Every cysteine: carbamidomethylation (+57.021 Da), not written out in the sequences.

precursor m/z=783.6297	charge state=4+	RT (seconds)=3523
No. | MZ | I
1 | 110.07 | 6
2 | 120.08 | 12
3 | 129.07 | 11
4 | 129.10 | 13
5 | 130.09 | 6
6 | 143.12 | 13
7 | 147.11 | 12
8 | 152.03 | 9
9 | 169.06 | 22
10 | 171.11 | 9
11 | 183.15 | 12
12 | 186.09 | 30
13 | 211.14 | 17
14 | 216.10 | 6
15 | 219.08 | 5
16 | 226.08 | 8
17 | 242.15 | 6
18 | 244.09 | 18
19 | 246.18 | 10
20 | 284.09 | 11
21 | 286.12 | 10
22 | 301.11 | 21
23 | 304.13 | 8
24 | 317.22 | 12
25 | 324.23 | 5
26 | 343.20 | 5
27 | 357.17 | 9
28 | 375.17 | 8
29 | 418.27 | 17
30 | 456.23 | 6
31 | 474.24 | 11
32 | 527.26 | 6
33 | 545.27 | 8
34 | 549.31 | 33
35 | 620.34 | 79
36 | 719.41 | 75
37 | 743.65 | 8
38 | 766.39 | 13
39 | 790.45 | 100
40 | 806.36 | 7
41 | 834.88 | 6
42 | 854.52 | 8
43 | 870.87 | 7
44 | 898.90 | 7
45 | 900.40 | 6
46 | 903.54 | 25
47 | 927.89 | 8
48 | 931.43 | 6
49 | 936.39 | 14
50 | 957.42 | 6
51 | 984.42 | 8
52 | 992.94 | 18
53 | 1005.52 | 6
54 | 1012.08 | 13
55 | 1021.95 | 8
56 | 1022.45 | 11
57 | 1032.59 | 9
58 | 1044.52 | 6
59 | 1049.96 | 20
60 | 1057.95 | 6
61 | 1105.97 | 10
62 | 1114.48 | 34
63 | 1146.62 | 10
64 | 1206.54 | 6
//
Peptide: GQDMETEAHQNKLEEMINELAVAMTAVK isolated at M+1 90%
Modified residues: none | Calculated monoisotopic mass: 3129.4781 Da | Protein's organism: Homo sapiens | Measured neutral mass: 3130.490 Da (M+1 peak) | Residues whose order the peaks leave open: G1-Q2, M4-E14
Explained peaks:
* 147.11 = y1
* 246.18 = y2
* 317.22 = y3
* 418.27 = y4
* 549.31 = y5
* 620.34 = y6
* 719.41 = y7
* 790.45 = y8
* 903.54 = y9
* 1146.62 = y11
* 186.09 = b2
* 301.11 = b3
* 806.36 = b14 2+
* 870.87 = b15 2+
* 936.39 = b16 2+
* 992.94 = b17 2+
* 1049.96 = b18 2+
* 1114.48 = b19 2+
* 1206.54 = b21 2+
* 129.10 = y1-H2O
* 130.09 = y1-NH3
* 169.06 = b2-NH3
* 284.09 = b3-NH3
* 984.42 = b17-NH3 2+
* 1105.97 = b19-NH3 2+
* 143.12 = internal AV-CO
* 171.11 = internal AV
* 216.10 = internal QD-CO
* 242.15 = internal AVA
* 244.09 = internal QD
* 286.12 = internal AMT-H2O
* 304.13 = internal AMT
* 375.17 = internal AMTA
* 110.07 = immonium H

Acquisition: Taxonomy: Homo sapiens. The protein sample was treated with trypsin for digestion. The spectra were recorded with HCD fragmentation.